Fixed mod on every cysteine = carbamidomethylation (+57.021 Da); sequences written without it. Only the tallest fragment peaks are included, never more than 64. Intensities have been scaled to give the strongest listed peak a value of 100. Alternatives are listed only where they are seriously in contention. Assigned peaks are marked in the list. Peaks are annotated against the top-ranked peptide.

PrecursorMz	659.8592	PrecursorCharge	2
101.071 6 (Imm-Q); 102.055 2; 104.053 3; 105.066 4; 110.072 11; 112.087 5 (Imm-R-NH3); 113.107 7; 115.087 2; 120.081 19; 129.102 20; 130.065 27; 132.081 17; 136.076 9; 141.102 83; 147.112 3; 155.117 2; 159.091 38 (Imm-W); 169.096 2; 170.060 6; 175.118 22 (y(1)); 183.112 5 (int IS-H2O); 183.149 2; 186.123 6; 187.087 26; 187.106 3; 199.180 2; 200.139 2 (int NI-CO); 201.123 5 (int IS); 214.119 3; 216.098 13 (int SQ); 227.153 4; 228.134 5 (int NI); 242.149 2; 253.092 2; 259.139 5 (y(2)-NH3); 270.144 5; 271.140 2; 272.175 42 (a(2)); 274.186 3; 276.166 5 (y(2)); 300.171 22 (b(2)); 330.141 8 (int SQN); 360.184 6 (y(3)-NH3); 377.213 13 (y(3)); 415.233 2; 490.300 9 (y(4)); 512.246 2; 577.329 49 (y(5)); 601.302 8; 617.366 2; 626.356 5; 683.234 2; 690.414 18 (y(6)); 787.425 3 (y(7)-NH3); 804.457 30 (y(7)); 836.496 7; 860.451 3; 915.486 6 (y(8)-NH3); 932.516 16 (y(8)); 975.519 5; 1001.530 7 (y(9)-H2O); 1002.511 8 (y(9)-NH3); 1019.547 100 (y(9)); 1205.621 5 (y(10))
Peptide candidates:
1. LWSQNISITTR (high)
PTMs: none
Monoisotopic mass: 1317.7041 Da
Precursor mass error: -0.2 ppm
Cleavages seen: 10 of 10
Protein: Alcohol dehydrogenase (SAMN04488557_2242, A0A1I7NHR0)
Position in protein: 279-289
Precursor neutral mass: 1317.704 Da
Order not shown by the fragments: none

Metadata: The sample was sourced from Hyphomicrobium sp. MC8b. Sample conditions: strain: MC8b; material: cells; medium: mineral minimal medium; time: exponential phase; genome: PRJEB40967. Cleavage enzyme: trypsin. Run on Q Exactive HF.